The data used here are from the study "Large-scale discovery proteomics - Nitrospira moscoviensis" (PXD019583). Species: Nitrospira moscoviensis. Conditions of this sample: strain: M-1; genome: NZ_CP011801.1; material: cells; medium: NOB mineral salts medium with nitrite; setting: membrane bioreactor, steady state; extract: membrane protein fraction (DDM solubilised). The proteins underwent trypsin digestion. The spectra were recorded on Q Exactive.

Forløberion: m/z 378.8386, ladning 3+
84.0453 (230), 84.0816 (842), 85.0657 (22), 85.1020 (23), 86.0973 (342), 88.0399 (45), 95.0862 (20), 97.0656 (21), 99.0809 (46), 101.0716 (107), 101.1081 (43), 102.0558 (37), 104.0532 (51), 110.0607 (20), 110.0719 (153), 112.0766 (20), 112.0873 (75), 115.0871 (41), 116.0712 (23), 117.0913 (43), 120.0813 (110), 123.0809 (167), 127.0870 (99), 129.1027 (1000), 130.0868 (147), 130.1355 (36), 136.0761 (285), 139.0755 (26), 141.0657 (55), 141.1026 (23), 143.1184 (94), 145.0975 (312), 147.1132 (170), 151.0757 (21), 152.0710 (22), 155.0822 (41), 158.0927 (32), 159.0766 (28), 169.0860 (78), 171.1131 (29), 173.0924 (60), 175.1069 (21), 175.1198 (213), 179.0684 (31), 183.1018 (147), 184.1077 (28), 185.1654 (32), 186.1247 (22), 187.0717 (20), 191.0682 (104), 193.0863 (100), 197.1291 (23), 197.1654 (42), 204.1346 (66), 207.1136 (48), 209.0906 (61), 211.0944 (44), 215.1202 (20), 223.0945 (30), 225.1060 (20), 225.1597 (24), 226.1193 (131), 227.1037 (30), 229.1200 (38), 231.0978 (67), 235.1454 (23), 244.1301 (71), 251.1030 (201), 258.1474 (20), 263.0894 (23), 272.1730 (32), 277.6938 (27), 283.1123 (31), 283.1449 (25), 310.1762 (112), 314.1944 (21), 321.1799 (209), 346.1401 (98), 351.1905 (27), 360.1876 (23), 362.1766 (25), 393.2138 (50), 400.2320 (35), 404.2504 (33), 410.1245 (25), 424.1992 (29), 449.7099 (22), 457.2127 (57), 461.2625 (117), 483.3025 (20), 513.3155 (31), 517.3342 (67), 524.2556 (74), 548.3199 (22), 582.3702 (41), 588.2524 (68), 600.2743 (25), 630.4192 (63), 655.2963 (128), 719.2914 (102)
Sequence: TADKMMM(ox)YK (strong, 95%)
Molecular formula: C47H79N11O15S3
Bond coverage: 7 of 8
Protein's organism: Nitrospira moscoviensis
Measured neutral mass: 1133.494 Da
Ion assignments:
84.0816 → immonium K-NH3
88.0399 → immonium D
101.1081 → immonium K
104.0532 → immonium M
129.1027 → y_1-H2O+
130.0868 → y_1-NH3+
136.0761 → immonium Y
145.0975 → a_2+
147.1132 → y_1+
155.0822 → b_2-H2O+
173.0924 → b_2+
310.1762 → y_2+
393.2138 → y_3-CH4SO+
424.1992 → y_6++
457.2127 → y_3+
524.2556 → y_4-CH4SO+
588.2524 → y_4+
655.2963 → y_5-CH4SO+
719.2914 → y_5+